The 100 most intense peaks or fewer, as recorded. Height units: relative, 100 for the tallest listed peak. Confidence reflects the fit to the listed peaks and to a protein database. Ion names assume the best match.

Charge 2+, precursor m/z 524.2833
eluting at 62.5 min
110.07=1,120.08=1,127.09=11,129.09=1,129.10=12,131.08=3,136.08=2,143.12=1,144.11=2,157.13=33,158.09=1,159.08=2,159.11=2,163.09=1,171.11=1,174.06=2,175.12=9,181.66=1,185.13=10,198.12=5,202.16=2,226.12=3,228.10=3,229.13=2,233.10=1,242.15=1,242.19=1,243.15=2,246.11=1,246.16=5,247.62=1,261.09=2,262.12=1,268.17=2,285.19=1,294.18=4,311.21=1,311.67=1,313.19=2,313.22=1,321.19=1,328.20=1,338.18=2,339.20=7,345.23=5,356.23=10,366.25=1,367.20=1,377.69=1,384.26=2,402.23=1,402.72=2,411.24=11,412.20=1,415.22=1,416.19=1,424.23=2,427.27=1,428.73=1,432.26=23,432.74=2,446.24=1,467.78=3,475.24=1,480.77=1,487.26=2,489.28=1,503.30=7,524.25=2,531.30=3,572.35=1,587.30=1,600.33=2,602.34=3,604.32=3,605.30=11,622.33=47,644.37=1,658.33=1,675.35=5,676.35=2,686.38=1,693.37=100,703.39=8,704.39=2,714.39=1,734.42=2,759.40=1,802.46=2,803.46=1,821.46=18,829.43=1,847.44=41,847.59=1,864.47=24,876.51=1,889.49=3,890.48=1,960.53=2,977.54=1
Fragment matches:
* 175.12 = y1 +R
* 531.30 = y4 +VAW
* 602.34 = y5 +A
* 703.39 = y6 +T
* 802.46 = y7 +V
* 889.49 = y8 +S
* 960.53 = y9 +A
* 480.77 = y9++
* 159.08 = b2 +SA
* 246.11 = b3 +S
* 158.09 = y1-NH3
* 228.10 = b3-H2O
* 131.08 = a2
* 704.39 = y6 13C
* 803.46 = y7 13C
Best hit: SASVTAVAWR
Posterior probability: 0.85
Runners-up: nothing close
Modified residues: none | Calculated mass: 1046.5509 Da | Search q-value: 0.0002 | Source protein: Uncharacterized tRNA/rRNA methyltransferase Rv3579c (Rv3579c, P9WFY5) | Observed mass: 1046.552 Da | Order not shown by the fragments: V7-W9

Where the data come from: Source organism: Mycobacterium tuberculosis H37Rv. Digestion: trypsin. Which instrument? Orbitrap Eclipse.